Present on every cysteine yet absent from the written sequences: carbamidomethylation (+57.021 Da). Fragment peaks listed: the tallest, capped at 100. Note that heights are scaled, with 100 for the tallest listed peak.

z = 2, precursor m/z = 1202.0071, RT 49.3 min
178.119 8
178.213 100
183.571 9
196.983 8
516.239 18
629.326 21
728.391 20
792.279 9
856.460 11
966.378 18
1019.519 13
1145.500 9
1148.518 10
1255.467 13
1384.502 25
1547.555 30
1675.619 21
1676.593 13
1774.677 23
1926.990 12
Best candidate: TDGK[GG]IVQYECEGDTCQEEK (probable, 90%)
Mods: a diglycine remnant of ubiquitin on K4 | Elemental formula: C96H151N27O41S2 | Precursor error: -0.2 ppm | Source protein: BRCA1-associated protein (BRAP, Q7Z569) | Neutral mass: 2402.000 Da | Stretches of unproven order: T1-K4, C10-E11, G12-K19
Peak annotations:
m/z 1547.555: y12
m/z 1384.502: y11
m/z 1774.677: y14
m/z 629.326: b5
m/z 1675.619: y13
m/z 728.391: b6
m/z 516.239: b4
m/z 966.378: y8
m/z 1255.467: y10
m/z 1019.519: b8
m/z 856.460: b7

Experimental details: This sample is of Homo sapiens origin. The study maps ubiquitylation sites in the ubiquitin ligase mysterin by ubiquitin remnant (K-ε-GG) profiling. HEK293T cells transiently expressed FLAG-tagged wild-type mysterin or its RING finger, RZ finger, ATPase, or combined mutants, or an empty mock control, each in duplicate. Experimental condition: strain: HEK293T; material: cells; extract: K-ε-GG ubiquitin remnant peptide enrichment. Proteolysis: trypsin. Fragmentation: HCD; instrument: Orbitrap Fusion Lumos.